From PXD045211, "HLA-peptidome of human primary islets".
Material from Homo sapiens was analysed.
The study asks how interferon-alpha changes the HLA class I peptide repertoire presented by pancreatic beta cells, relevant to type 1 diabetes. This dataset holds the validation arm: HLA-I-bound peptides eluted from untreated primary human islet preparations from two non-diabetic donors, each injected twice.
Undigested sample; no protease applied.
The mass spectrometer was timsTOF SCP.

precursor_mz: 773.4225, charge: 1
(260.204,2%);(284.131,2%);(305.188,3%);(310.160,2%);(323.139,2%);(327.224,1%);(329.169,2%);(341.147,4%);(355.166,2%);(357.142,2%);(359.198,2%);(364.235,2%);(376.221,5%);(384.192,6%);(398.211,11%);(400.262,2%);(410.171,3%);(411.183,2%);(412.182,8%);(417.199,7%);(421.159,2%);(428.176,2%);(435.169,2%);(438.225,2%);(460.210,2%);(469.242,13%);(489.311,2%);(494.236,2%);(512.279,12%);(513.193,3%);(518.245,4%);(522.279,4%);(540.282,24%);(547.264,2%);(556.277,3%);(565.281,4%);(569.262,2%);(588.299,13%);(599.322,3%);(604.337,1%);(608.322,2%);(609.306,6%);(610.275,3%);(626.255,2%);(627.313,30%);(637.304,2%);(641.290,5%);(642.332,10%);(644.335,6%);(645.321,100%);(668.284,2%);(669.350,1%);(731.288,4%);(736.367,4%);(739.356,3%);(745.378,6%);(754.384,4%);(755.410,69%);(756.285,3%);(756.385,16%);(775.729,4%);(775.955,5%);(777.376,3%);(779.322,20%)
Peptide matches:
1. KGPDAASK | 0.99
Modified residues: none
Elemental formula: C32H56N10O12
Error: +9.4 ppm
Backbone bonds with an ion: 6 of 7
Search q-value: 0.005
Taxon: Homo sapiens
Assignments:
305.188 → y3+
341.147 → int. GPDA
355.166 → int. PDAA
359.198 → y4-NH3+
376.221 → y4+
398.211 → b4+
469.242 → b5+
512.279 → a6+
522.279 → b6-H2O+
540.282 → b6+
588.299 → y6+
599.322 → a7+
609.306 → b7-H2O+
610.275 → b7-NH3+
627.313 → b7+
645.321 → y7+
755.410 → p-H2O+
756.385 → p-NH3+